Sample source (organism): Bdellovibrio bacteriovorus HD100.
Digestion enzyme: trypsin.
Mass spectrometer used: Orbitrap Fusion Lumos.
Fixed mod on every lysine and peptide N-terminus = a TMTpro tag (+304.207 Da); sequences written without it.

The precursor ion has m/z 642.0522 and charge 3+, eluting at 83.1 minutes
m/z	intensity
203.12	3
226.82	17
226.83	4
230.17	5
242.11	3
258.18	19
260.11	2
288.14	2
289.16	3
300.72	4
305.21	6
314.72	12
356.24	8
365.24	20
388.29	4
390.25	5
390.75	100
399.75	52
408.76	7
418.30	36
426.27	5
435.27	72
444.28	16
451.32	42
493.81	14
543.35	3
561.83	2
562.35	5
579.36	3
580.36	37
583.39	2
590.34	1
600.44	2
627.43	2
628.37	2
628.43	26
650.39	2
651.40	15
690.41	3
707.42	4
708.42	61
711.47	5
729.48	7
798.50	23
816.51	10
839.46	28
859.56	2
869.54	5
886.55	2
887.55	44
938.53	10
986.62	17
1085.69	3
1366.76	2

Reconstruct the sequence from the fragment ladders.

Precursor: m/z 642.0522; charge: 3+; neutral mass: 1923.135 Da.

y ladder from the C-terminus, baseline water + proton = 19.018:
y1 451.32: +432.30 = K(+304.21)
y2 580.36: +129.04 = E
y3 651.40: +71.04 = A
y4 708.42: +57.02 = G
y5 839.46: +131.04 = M
y6 938.53: +99.07 = V
From the last y ion to the whole peptide (MH+): 985.61 = a stretch of undetermined residues

b ladder, starting at 1.007 for a proton, read from the N-terminus:
b1 418.30: +417.29 = L/I with the terminal +304.21
b3 628.43: +210.13 = a gap (could be L/I + P, in either order)
b4 729.48: +101.05 = T
b5 816.51: +87.03 = S
b6 887.55: +71.04 = A
b7 986.62: +99.07 = V
b8 1085.69: +99.07 = V

What the steps support is L<210.13>TSAVVMGAEK; they leave the rest open. L stands for leucine or isoleucine, which have the same mass.

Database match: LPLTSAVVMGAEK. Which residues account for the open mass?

PL weighs 210.137, for the gap of 210.13.
Whole peptide: calculated 1923.136 Da, measured 1923.135.

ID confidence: almost certain, 99%
Identified fragments: 451.32 -> y1; 580.36 -> y2; 651.40 -> y3; 708.42 -> y4; 839.46 -> y5; 938.53 -> y6; 418.30 -> b1; 628.43 -> b3; 729.48 -> b4; 816.51 -> b5; 887.55 -> b6; 986.62 -> b7; 1085.69 -> b8; 562.35 -> y2-H2O; 690.41 -> y4-H2O; 711.47 -> b4-H2O; 798.50 -> b5-H2O; 869.54 -> b6-H2O; 600.44 -> a3; 260.11 -> int(MGA); 288.14 -> int(VMG); 305.21 -> whole tag